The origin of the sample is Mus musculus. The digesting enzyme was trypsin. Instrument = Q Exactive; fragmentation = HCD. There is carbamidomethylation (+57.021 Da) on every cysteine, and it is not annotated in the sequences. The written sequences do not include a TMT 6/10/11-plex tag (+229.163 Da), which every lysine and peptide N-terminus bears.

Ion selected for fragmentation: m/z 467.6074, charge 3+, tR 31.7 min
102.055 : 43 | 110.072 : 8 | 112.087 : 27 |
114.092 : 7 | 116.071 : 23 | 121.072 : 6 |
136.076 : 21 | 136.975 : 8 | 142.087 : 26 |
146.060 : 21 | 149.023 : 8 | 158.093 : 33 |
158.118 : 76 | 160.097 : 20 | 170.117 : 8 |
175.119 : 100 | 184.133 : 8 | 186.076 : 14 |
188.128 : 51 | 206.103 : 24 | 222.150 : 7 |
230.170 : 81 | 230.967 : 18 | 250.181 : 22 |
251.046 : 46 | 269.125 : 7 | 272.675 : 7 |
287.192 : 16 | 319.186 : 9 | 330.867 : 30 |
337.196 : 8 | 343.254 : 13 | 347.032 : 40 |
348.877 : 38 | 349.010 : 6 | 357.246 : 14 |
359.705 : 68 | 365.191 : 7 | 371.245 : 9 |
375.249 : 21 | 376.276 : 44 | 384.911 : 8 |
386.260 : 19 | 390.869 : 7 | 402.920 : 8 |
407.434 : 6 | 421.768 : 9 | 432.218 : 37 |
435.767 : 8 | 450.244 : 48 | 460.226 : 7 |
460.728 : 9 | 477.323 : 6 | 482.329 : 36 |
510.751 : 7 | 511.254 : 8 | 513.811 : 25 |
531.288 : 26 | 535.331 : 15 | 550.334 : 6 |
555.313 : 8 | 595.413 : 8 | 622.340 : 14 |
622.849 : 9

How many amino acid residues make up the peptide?
10 amino acid residues.

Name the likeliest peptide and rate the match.
LRLEEVGAER, probability 99%

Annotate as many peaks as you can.
175.119 → y1
432.218 → y4
531.288 → y5
343.254 → b1
250.181 → b2^2
371.245 → b4^2
435.767 → b5^2
513.811 → b7^2
158.093 → y1-NH3
482.329 → b2-NH3
595.413 → b3-NH3
102.055 → imm(E)
112.087 → imm(R-NH3)
230.170 → cleaved tag